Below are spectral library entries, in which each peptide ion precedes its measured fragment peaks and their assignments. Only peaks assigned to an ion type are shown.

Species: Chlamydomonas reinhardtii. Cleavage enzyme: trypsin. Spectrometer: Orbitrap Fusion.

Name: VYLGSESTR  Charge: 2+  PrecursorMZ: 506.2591
136.076	55	imm Y
235.144	67	a2
263.139	31	b2
375.193	7	y7++
579.273	16	y5
636.295	80	y6
731.363	7	y7-H2O
749.379	100	y7
912.442	16	y8
Confidence: 99%